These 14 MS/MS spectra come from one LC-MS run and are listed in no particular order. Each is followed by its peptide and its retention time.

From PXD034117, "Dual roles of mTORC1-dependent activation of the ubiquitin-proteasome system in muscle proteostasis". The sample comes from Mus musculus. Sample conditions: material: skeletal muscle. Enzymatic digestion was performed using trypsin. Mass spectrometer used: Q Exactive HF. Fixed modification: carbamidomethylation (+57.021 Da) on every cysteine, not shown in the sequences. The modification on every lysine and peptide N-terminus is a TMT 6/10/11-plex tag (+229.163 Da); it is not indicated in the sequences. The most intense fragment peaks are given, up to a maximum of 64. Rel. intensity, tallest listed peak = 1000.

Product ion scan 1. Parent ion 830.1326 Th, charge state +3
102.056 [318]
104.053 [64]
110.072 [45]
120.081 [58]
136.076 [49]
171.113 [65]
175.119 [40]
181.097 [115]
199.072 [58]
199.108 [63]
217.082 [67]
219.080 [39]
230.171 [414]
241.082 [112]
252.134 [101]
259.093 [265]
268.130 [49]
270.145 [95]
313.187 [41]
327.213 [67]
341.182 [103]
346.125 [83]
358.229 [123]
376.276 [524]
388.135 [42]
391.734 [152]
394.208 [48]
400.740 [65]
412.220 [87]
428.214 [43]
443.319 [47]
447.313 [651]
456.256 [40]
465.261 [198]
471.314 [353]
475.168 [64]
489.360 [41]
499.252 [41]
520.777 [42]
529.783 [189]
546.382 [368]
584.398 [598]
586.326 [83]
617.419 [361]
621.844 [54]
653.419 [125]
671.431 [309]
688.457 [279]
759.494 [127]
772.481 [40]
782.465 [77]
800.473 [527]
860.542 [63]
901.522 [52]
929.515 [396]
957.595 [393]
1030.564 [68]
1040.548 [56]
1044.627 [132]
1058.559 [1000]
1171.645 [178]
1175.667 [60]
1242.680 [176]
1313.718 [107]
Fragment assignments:
- 1058.559: b8
- 447.313: y2
- 584.398: b4
- 800.473: b6
- 376.276: y1
- 230.171: whole tag
- 929.515: b7
- 957.595: y8
- 546.382: y3
- 617.419: y4
- 471.314: b3
- 102.056: imm. E
- 671.431: b5
- 688.457: y5
- 259.093: internal-EE
- 1171.645: b9
- 1242.680: b10
- 1044.627: y9
- 759.494: y6
- 653.419: b5-H2O
- 358.229: b2
- 181.097: internal-PT-H2O
- 241.082: internal-EE-H2O
- 1313.718: b11
- 341.182: internal-PTAA
- 252.134: internal-PTA-H2O
- 270.145: internal-PTA
- 412.220: internal-PTAAA
- 346.125: internal-SEE
- 782.465: b6-H2O
- 1030.564: a8
- 217.082: internal-SE
- 171.113: internal-AV
- 104.053: imm. M
- 475.168: internal-SEEE
- 860.542: y7
- 199.108: internal-PT
- 1175.667: y10
- 199.072: internal-SE-H2O
- 1040.548: b8-H2O
- 901.522: a7
- 443.319: a3
- 388.135: internal-EEE
- 313.187: internal-AAAV
- 772.481: a6
- 219.080: internal-MS
Assignment: GAILSEEELAAMSPTAAAVAK
Conf.: 99%
Also possible: n/a
RT (min): 79.3

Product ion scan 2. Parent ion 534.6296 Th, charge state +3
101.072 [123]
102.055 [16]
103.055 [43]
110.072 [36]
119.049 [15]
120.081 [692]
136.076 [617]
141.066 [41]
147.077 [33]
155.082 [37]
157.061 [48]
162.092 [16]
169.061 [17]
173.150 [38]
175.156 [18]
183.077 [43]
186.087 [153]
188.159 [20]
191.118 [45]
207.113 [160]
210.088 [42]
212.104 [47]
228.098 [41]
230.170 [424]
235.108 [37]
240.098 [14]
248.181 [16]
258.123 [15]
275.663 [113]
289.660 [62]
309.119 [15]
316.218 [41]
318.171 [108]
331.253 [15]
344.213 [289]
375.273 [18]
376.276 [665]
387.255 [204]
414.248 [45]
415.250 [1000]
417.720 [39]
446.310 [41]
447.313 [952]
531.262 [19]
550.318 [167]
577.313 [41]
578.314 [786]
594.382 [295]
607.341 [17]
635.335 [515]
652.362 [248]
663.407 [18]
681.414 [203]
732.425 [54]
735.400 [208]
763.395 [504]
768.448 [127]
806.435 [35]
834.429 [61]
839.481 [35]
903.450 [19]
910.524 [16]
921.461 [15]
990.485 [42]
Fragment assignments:
- 415.250: b2
- 447.313: y2
- 578.314: b3
- 120.081: imm. F
- 376.276: y1
- 136.076: imm. Y
- 635.335: b4
- 763.395: b5
- 230.170: whole tag
- 594.382: y3
- 344.213: b1
- 735.400: a5
- 387.255: a2
- 681.414: y4
- 550.318: a3
- 207.113: internal-AY-CO
- 186.087: internal-GQ
- 768.448: y5
- 101.072: imm. Q
- 834.429: b6
- 990.485: b8-H2O
- 316.218: a1
- 235.108: internal-AY
- 839.481: y6
- 806.435: a6
- 903.450: b7-H2O
- 663.407: y4-H2O
- 607.341: a4
- 921.461: b7
Assignment: NAYGQASSFAK
Conf.: 99%
Also possible: n/a
RT (min): 39.6

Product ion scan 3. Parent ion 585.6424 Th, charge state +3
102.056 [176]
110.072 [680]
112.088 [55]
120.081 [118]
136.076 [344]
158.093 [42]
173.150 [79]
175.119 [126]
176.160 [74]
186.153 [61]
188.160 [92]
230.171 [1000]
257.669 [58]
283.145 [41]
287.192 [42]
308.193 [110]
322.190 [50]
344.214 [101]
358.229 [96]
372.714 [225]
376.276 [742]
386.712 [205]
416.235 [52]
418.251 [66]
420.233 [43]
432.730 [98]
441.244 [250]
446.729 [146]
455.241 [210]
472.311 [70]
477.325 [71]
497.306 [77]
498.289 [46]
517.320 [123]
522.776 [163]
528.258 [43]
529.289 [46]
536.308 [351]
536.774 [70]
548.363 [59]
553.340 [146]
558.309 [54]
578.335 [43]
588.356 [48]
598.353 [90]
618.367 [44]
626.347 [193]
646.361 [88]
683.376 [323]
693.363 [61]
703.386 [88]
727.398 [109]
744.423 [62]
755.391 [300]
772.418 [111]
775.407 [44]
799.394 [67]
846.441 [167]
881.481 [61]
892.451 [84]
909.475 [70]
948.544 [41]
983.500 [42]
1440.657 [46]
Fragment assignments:
- 230.171: whole tag
- 376.276: y1
- 110.072: imm. H
- 536.308: y2
- 136.076: imm. Y
- 683.376: y3
- 755.391: b4-NH3
- 455.241: b5 2+
- 386.712: b4 2+
- 626.347: b3-NH3
- 102.056: imm. E
- 846.441: y4
- 446.729: b5-NH3 2+
- 120.081: imm. F
- 772.418: b4
- 358.229: b1
- 892.451: b5-NH3
- 497.306: b2-NH3
- 536.774: b6 2+
- 909.475: b5
- 744.423: a4
- 881.481: a5
- 257.669: b2 2+
- 112.088: imm. R-NH3
- 322.190: b3 2+
- 528.258: b6-NH3 2+
- 983.500: y5
Assignment: QREEHYFCK
Conf.: 99%
Also possible: n/a
RT (min): 26.4

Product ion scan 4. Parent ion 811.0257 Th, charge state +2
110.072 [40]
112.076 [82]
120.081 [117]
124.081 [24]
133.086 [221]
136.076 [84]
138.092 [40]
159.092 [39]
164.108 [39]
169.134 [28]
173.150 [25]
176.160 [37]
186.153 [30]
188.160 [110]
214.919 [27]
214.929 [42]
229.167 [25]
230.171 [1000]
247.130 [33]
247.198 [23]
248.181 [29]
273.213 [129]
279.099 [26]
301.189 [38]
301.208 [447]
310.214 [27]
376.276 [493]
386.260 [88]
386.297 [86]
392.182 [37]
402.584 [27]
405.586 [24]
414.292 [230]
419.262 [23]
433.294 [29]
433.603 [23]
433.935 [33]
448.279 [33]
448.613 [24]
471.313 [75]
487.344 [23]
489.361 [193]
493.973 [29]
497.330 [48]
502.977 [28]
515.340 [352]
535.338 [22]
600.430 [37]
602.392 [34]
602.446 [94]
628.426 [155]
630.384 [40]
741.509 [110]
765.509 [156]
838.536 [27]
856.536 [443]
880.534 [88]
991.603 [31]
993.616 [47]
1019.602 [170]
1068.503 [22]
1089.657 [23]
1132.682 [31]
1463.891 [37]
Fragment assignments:
- 230.171: whole tag
- 376.276: y1
- 301.208: b1
- 856.536: b6
- 515.340: b3
- 414.292: b2
- 489.361: y2
- 1019.602: b7
- 765.509: y4
- 628.426: b4
- 273.213: a1
- 741.509: b5
- 602.446: y3
- 880.534: y5
- 386.297: a2
- 136.076: imm. Y
- 497.330: b3-H2O
- 993.616: y6
- 392.182: internal-LDY
- 600.430: a4
- 1132.682: b8
- 991.603: a7
- 279.099: internal-DY
- 487.344: a3
Assignment: ALTLLDYLIK
Conf.: 85%
Also possible: ALTLLDYLLK 15%
RT (min): 97.7

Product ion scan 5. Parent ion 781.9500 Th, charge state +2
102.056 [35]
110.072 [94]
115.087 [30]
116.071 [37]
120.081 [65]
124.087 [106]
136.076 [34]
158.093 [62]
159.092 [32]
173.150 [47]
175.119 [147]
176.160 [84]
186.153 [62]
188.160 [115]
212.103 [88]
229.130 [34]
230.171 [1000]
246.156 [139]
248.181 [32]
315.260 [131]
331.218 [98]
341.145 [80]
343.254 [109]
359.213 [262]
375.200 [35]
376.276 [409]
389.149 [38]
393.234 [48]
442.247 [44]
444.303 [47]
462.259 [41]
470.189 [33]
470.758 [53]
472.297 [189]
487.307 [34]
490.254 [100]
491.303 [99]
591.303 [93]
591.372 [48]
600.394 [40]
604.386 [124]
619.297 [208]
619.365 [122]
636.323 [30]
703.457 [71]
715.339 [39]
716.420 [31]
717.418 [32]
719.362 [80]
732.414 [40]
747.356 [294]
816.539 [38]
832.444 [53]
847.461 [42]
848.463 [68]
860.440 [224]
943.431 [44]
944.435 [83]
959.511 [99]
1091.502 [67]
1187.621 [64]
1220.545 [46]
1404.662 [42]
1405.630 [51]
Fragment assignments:
- 230.171: whole tag
- 376.276: y1
- 747.356: b4
- 359.213: b1
- 860.440: b5
- 619.297: b3
- 604.386: y3
- 490.254: b2
- 491.303: y2
- 959.511: b6
- 331.218: a1
- 591.303: a3
- 719.362: a4
- 703.457: y4
- 1187.621: b8
- 832.444: a5
- 462.259: a2
- 389.149: internal-MEQ
- 816.539: y5
- 102.056: imm. E
Assignment: EMEQLVLDK
Conf.: 99%
Also possible: n/a
Further peaks fit a co-eluting peptide: IEFPMPNEEAR/2 at m/z 781.40, with y1 175.119, y2 246.156, y3 375.200, b2 472.297, b3 619.365, y6 715.339, b4 716.420, b5 847.461, y8 943.431
RT (min): 63.4

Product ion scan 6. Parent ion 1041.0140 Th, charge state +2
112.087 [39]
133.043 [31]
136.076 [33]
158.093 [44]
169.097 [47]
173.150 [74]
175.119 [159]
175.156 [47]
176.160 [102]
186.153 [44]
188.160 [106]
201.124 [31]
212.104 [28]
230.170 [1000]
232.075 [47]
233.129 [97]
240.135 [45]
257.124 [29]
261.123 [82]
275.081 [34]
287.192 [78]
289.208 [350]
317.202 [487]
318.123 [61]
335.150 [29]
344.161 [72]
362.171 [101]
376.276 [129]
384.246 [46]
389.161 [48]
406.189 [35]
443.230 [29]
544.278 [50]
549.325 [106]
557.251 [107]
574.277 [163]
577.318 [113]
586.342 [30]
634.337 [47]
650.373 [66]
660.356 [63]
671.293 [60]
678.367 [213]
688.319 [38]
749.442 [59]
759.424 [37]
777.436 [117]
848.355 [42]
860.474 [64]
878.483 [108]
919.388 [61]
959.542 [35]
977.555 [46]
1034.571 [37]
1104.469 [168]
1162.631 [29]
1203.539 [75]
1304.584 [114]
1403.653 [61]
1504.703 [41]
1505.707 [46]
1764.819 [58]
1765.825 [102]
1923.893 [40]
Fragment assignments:
- 230.170: whole tag
- 317.202: b1
- 289.208: a1
- 678.367: b4
- 1104.469: y10
- 574.277: y5
- 175.119: y1
- 777.436: b5
- 1304.584: y12
- 577.318: b3
- 878.483: b6
- 557.251: y5-NH3
- 549.325: a3
- 1765.825: y16 iso1
- 362.171: internal-PYT
- 233.129: internal-PY-CO
- 261.123: internal-PY
- 1203.539: y11
- 344.161: internal-PYT-H2O
- 650.373: a4
- 860.474: b6-H2O
- 660.356: b4-H2O
- 1403.653: y13
- 919.388: y8
- 318.123: y2-NH3
- 671.293: y6-NH3
- 749.442: a5
- 1764.819: y16
- 389.161: y3-NH3
- 232.075: internal-AC
- 169.097: internal-PA
- 1505.707: y14 iso1
- 977.555: b7
- 240.135: internal-PAA
- 158.093: y1-NH3
- 848.355: y7
- 1504.703: y14
- 112.087: imm. R-NH3
- 688.319: y6
- 759.424: b5-H2O
- 1034.571: b8
- 406.189: y3
- 959.542: b7-H2O
- 275.081: internal-CN
- 136.076: imm. Y
- 133.043: imm. C(cam)
- 201.124: internal-TV
- 1162.631: b9
- 257.124: internal-GQA
- 335.150: y2
- 212.104: internal-NP
Assignment: SPYTVTVGQACNPAACR
Conf.: 99%
Also possible: n/a
RT (min): 40.6

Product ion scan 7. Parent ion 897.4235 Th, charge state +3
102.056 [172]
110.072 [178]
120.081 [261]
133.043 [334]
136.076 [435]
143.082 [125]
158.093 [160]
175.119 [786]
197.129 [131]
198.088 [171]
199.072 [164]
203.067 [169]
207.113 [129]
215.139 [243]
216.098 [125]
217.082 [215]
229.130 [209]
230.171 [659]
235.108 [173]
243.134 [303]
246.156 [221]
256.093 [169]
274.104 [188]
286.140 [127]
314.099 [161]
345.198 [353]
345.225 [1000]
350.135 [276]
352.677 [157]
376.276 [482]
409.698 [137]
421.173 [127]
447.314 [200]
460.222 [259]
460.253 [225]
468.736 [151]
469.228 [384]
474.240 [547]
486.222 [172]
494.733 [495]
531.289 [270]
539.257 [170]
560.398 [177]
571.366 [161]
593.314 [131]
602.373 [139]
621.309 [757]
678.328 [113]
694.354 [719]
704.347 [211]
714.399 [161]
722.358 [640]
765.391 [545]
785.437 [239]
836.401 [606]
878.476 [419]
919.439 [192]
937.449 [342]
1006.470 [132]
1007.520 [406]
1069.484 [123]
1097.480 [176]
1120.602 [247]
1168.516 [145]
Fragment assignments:
- 345.225: y3
- 175.119: y1
- 621.309: b3
- 694.354: y6
- 230.171: whole tag
- 722.358: b4
- 836.401: b5
- 474.240: b2
- 765.391: y7
- 136.076: imm. Y
- 878.476: y8
- 1007.520: y9
- 345.198: b1
- 937.449: b6
- 133.043: imm. C(cam)
- 243.134: internal-EI
- 350.135: internal-YAD
- 531.289: y5
- 120.081: imm. F
- 1120.602: y10
- 215.139: internal-EI-CO
- 460.253: y4
- 246.156: y2
- 217.082: internal-SE
- 704.347: b4-H2O
- 229.130: y2-NH3
- 919.439: b6-H2O
- 274.104: internal-ADS
- 1097.480: b7
- 235.108: internal-AY
- 102.056: imm. E
- 198.088: internal-TN-H2O
- 203.067: internal-DS
- 256.093: internal-ADS-H2O
- 199.072: internal-SE-H2O
- 158.093: y1-NH3
- 1168.516: b8
- 593.314: a3
- 207.113: internal-AY-CO
- 286.140: internal-ADV
- 421.173: internal-AYAD
- 143.082: internal-AA
- 216.098: internal-TN
- 1069.484: a7
Assignment: DEFTNTCAADSEIELAYADVAR
Conf.: 99%
Also possible: n/a
RT (min): 75.1

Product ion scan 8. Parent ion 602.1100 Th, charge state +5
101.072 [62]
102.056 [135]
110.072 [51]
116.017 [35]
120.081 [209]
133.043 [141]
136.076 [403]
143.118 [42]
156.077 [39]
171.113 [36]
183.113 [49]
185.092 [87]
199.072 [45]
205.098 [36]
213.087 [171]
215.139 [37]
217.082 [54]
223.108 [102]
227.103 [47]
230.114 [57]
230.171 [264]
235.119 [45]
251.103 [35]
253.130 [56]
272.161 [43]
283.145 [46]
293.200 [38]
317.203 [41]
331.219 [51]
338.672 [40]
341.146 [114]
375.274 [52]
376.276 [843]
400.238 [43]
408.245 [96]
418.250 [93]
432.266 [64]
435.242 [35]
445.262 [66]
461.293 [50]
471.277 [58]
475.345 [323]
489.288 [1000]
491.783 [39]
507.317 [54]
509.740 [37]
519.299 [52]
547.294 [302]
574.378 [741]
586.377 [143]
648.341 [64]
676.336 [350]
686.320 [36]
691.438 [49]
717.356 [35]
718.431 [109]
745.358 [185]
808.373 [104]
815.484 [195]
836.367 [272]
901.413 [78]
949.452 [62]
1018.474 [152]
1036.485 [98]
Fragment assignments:
- 376.276: y1
- 136.076: imm. Y
- 676.336: b4
- 475.345: y2
- 547.294: b3
- 836.367: b5
- 230.171: whole tag
- 120.081: imm. F
- 815.484: y5
- 213.087: internal-PD
- 1018.474: b7-H2O
- 586.377: y3-NH3
- 133.043: imm. C(cam)
- 102.056: imm. E
- 341.146: internal-PDQ
- 718.431: y4
- 808.373: a5
- 223.108: internal-SY-CO
- 1036.485: b7
- 408.245: y5 2+
- 418.250: b2
- 185.092: internal-PD-CO
- 648.341: a4
- 101.072: imm. Q
- 949.452: b6
- 217.082: internal-SE
- 519.299: a3
- 199.072: internal-SE-H2O
- 272.161: internal-TGL
- 400.238: b2-H2O
- 143.118: internal-GL-CO
- 317.203: b1
- 215.139: internal-LT
- 205.098: internal-FG
- 171.113: internal-GL
- 251.103: internal-SY
Assignment: STEECLSYFGVSETTGLTPDQVK
Conf.: 99%
Also possible: n/a
RT (min): 73.5

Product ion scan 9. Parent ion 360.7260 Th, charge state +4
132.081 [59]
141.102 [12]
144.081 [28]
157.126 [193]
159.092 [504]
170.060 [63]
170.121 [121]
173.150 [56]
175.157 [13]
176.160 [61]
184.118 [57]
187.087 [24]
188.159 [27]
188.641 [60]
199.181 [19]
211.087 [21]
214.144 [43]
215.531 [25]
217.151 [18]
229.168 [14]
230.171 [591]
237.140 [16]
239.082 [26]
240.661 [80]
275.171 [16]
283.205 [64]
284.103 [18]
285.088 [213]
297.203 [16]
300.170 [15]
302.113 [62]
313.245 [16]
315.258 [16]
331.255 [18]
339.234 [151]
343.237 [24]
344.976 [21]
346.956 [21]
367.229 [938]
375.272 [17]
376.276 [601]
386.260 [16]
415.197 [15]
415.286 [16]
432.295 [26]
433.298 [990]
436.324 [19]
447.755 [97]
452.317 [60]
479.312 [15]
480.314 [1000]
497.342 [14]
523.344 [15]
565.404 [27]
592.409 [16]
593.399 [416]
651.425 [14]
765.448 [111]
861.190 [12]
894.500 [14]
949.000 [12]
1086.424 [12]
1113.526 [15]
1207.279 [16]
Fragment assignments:
- 480.314: b2
- 433.298: y2
- 367.229: b1
- 376.276: y1
- 230.171: whole tag
- 159.092: imm. W
- 593.399: b3
- 339.234: a1
- 447.755: b5 2+
- 240.661: b2 2+
- 302.113: internal-WD
- 452.317: a2
- 188.641: y1 2+
- 184.118: b1 2+
- 565.404: a3
- 217.151: y2 2+
- 297.203: b3 2+
- 415.286: y2-H2O
- 415.197: internal-LWD
- 300.170: internal-LW
- 894.500: b5
Assignment: HLLWDLGK
Conf.: 99%
Also possible: n/a
RT (min): 64.6

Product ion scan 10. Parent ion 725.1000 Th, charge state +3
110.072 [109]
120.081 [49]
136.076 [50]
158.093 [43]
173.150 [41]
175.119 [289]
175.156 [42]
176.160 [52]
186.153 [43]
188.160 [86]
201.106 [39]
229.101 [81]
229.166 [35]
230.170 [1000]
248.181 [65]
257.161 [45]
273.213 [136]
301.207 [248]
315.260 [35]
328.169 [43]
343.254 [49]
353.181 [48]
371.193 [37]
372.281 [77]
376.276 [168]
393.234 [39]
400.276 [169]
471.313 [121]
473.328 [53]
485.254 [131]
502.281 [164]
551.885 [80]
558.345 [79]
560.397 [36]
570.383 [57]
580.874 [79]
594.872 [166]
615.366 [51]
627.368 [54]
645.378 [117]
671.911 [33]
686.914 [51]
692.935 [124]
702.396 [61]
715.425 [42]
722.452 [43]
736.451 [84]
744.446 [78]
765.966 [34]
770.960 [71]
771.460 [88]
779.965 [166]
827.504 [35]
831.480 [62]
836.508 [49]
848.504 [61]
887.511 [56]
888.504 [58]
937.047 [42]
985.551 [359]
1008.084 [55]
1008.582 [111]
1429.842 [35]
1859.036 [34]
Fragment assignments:
- 230.170: whole tag
- 985.551: y9
- 175.119: y1
- 301.207: b1
- 400.276: b2
- 594.872: b8 2+
- 779.965: b12 2+
- 502.281: y4
- 273.213: a1
- 485.254: y4-NH3
- 471.313: b3
- 645.378: b5
- 771.460: b12-H2O 2+ iso1
- 736.451: b11 2+
- 229.101: internal-PM
- 558.345: b4
- 744.446: b6
- 372.281: a2
- 770.960: b12-H2O 2+
- 831.480: b7
- 702.396: y6
- 888.504: y8
- 887.511: y15 2+
- 627.368: b5-H2O
- 686.914: b10 2+
- 615.366: y5
- 836.508: b13 2+
- 257.161: y2-NH3
- 328.169: internal-PMV
- 158.093: y1-NH3
- 715.425: y11 2+
- 937.047: y16 2+
- 201.106: internal-PM-CO
- 371.193: internal-PSVS
- 1429.842: y11
- 827.504: b13-H2O 2+
- 671.911: y10 2+
Assignment: AVASSVSKPSVSIPMVR
Conf.: 99%
Also possible: n/a
RT (min): 57.7

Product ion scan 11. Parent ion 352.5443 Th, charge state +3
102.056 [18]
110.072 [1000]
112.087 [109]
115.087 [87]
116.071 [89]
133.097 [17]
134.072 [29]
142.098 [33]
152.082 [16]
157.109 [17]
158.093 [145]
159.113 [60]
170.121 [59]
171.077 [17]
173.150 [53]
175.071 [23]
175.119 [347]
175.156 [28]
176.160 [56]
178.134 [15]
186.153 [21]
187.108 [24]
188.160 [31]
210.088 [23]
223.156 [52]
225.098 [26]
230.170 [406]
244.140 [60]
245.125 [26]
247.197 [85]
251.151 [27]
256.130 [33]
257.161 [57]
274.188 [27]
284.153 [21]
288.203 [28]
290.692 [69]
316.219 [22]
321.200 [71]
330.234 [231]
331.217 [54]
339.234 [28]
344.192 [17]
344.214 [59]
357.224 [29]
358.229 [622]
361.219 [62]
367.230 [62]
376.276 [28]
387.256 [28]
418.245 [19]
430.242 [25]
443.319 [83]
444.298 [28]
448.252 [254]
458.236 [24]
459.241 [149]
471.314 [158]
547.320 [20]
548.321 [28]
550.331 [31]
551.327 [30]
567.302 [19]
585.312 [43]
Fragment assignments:
- 110.072: imm. H
- 358.229: b1
- 230.170: whole tag
- 175.119: y1
- 448.252: y4
- 330.234: a1
- 471.314: b2
- 158.093: y1-NH3
- 112.087: imm. R-NH3
- 443.319: a2
- 361.219: y3
- 159.113: internal-SV-CO
- 257.161: y2-NH3
- 223.156: internal-LH-CO
- 585.312: y5
- 274.188: y2
- 251.151: internal-LH
- 225.098: internal-HS
- 430.242: y4-H2O
- 187.108: internal-SV
- 175.071: internal-SS
- 284.153: y5-H2O 2+
- 567.302: y5-H2O
- 344.192: y3-NH3
- 157.109: y1-H2O
Assignment: QLHSSVR
Conf.: 99%
Also possible: n/a
RT (min): 17.0

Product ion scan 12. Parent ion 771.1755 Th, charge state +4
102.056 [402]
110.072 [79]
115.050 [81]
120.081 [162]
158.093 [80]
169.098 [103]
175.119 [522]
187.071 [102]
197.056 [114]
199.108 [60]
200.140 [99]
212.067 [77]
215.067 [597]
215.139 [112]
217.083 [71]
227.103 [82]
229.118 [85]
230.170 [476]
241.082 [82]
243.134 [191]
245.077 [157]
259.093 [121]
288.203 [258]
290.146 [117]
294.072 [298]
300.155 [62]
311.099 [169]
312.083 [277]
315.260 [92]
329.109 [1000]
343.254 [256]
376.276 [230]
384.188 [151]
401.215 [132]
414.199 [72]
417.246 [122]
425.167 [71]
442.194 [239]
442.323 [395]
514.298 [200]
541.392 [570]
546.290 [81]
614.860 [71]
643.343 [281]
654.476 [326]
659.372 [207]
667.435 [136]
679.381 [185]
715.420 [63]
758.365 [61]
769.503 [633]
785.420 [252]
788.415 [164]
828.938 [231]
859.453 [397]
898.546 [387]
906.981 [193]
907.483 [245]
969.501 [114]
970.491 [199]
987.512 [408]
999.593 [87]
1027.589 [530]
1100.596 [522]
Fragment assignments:
- 769.503: b5
- 541.392: b3
- 1027.589: b7
- 175.119: y1
- 230.170: whole tag
- 102.056: imm. E
- 442.323: b2
- 898.546: b6
- 654.476: b4
- 643.343: y5
- 343.254: b1
- 785.420: y11 2+
- 907.483: y14 2+ iso1
- 828.938: y12 2+
- 514.298: y4
- 906.981: y14 2+
- 679.381: y9 2+
- 384.188: y3-NH3
- 401.215: y3
- 315.260: a1
- 999.593: a7
- 158.093: y1-NH3
- 614.860: y8 2+
- 715.420: internal-DELK
- 300.155: internal-LEG
- 758.365: y6
Assignment: LVVLDEELEGVSPDELKDELPER
Conf.: 99%
Also possible: n/a
RT (min): 87.3

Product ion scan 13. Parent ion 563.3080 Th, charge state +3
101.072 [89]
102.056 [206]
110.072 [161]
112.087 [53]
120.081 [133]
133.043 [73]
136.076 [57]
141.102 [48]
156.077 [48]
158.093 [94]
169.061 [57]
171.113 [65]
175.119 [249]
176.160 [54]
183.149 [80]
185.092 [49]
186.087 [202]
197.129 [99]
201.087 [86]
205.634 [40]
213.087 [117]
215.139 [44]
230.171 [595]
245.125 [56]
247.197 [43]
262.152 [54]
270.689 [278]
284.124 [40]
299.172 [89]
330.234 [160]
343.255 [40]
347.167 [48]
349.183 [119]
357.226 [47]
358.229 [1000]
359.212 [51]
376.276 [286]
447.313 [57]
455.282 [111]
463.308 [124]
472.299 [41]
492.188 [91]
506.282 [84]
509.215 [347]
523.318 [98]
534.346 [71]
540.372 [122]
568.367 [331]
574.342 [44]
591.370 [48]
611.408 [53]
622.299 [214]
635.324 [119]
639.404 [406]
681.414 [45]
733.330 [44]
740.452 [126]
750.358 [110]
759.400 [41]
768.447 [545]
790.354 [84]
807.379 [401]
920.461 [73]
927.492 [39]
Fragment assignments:
- 358.229: b1
- 230.171: whole tag
- 768.447: b5
- 639.404: b4
- 807.379: y7
- 509.215: y4
- 568.367: b3
- 175.119: y1
- 622.299: y5
- 102.056: imm. E
- 186.087: internal-GQ
- 330.234: a1
- 740.452: a5
- 540.372: a3
- 349.183: y3
- 455.282: b2
- 750.358: y6
- 158.093: y1-NH3
- 492.188: y4-NH3
- 101.072: imm. Q
- 299.172: internal-IGQ
- 201.087: internal-AE
- 790.354: y7-NH3
- 920.461: y8
- 133.043: imm. C(cam)
- 171.113: internal-IG
- 245.125: y2-NH3
- 262.152: y2
- 611.408: a4
- 112.087: imm. R-NH3
- 733.330: y6-NH3
Assignment: QPIAEIGQICSSR
Conf.: 99%
Also possible: n/a
RT (min): 52.9

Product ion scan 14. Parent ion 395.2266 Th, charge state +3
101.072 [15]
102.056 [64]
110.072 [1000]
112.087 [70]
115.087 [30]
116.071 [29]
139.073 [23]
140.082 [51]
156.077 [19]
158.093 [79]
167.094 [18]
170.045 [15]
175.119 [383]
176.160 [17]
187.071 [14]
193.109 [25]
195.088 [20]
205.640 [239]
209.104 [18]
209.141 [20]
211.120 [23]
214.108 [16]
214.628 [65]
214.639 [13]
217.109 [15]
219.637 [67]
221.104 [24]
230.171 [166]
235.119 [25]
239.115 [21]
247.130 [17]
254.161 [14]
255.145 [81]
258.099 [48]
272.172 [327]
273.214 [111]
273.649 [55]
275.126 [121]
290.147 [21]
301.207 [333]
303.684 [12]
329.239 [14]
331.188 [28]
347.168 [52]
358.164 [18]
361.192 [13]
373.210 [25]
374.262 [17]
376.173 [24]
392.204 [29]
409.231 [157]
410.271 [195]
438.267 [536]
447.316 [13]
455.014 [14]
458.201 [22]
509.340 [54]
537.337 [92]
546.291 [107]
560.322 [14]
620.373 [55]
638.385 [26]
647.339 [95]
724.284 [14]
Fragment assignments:
- 110.072: imm. H
- 438.267: b2
- 175.119: y1
- 301.207: b1
- 272.172: y2
- 410.271: a2
- 230.171: whole tag
- 409.231: y3
- 275.126: internal-HH
- 273.214: a1
- 546.291: y4
- 647.339: y5
- 537.337: b3
- 255.145: y2-NH3
- 158.093: y1-NH3
- 112.087: imm. R-NH3
- 219.637: b2 2+
- 273.649: y4 2+
- 620.373: b4-H2O
- 509.340: a3
- 392.204: y3-NH3
- 638.385: b4
- 235.119: internal-HP
- 221.104: internal-TH-H2O
- 376.173: internal-THH
- 211.120: internal-TH-CO
- 239.115: internal-TH
- 358.164: internal-THH-H2O
- 247.130: internal-HH-CO
- 254.161: y2-H2O
Assignment: AHVTHHPR
Conf.: 99%
Also possible: n/a
RT (min): 9.0